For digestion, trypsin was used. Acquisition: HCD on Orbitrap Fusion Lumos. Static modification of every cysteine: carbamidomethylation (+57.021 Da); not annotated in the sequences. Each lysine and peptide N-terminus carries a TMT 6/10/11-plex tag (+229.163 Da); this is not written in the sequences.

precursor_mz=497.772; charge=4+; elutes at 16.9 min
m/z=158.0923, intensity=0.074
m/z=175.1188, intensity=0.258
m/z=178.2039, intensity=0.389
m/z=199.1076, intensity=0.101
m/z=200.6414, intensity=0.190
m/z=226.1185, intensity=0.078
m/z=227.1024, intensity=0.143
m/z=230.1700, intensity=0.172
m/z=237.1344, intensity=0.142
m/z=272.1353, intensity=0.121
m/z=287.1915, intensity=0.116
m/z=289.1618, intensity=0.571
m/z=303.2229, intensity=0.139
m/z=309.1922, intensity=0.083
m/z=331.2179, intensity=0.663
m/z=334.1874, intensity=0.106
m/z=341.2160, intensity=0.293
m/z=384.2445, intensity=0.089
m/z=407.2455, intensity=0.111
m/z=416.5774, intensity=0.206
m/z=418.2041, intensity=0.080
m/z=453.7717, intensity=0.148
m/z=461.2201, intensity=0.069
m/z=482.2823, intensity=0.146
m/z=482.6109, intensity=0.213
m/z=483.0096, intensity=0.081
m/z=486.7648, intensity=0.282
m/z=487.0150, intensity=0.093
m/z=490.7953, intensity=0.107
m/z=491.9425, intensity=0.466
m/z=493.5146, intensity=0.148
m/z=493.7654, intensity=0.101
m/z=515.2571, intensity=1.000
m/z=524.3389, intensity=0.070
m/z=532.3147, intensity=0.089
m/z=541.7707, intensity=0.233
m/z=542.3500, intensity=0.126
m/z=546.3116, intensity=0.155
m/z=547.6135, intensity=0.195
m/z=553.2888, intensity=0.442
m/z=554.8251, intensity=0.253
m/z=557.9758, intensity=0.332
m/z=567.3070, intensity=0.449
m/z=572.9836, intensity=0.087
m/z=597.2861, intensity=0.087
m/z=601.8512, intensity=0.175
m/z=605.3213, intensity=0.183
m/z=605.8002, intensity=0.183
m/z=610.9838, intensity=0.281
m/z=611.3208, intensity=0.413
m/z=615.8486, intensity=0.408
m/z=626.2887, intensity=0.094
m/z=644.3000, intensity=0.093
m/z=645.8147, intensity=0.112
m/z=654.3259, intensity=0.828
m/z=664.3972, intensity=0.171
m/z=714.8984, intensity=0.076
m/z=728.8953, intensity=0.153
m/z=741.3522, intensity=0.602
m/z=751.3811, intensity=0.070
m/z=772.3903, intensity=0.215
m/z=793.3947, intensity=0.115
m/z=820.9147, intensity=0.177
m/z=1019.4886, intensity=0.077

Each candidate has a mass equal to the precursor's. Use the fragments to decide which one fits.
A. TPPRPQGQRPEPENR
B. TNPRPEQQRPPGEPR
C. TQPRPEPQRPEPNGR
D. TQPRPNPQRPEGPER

A, peptide TPPRPQGQRPEPENR. Per candidate, the matched b and y ions number 19 for A, 4 for B, 4 for C and 4 for D.

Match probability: 0.99
Fragment annotation:
175.1188: y1
289.1618: y2
418.2041: y3
515.2571: y4
644.3000: y5
741.3522: y6
541.7707: y9 2+
605.8002: y10 2+
654.3259: y11 2+
553.2888: y14 3+
331.2179: b1
341.2160: b4 2+
453.7717: b6 2+
482.2823: b7 2+
546.3116: b8 2+
416.5774: b9 3+
491.9425: b11 3+
567.3070: b13 3+
605.3213: b14 3+
158.0923: y1-NH3
272.1353: y2-NH3
626.2887: y5-H2O
597.2861: y10-NH3 2+
645.8147: y11-NH3 2+
772.3903: y13-NH3 2+
820.9147: y14-NH3 2+
664.3972: b4-NH3
615.8486: b9-NH3 2+
728.8953: b11-NH3 2+
303.2229: a1
493.5146: precursor-NH3 4+
199.1076: internal-PE-CO
226.1185: internal-PQ
227.1024: internal-PE
230.1700: intact tag
493.7654: precursor-NH3 4+ isotope